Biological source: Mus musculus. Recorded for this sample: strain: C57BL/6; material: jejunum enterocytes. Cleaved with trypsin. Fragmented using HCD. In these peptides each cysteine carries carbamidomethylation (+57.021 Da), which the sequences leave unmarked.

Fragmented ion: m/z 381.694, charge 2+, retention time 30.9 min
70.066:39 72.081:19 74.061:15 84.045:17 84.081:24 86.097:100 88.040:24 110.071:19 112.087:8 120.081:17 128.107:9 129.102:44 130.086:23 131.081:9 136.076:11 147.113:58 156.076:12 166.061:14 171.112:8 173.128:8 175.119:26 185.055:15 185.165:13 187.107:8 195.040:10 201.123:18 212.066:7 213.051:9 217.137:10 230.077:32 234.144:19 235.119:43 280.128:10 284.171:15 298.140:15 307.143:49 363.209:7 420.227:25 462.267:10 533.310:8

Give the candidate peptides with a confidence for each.
GGDIWSK
Certainty: 98%

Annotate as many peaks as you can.
y1 = 147.11, y2 = 234.14, y3 = 420.23, y4 = 533.31, b3 = 230.08, y1-H2O = 129.10, y1-NH3 = 130.09, b3-H2O = 212.07, K-NH3 immonium = 84.08, L/I immonium = 86.10, D immonium = 88.04

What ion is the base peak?
The annotation at m/z 86.097 is L/I immonium, which stands for the immonium ion of leucine or isoleucine.

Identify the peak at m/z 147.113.
m/z 147.113 is assigned as y1, that is, the last residue (K), charge 1+.

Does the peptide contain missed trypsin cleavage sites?
No site was missed.

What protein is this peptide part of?
WD repeat-containing protein 90 (Wdr90, H7BX49), residues 188 to 194.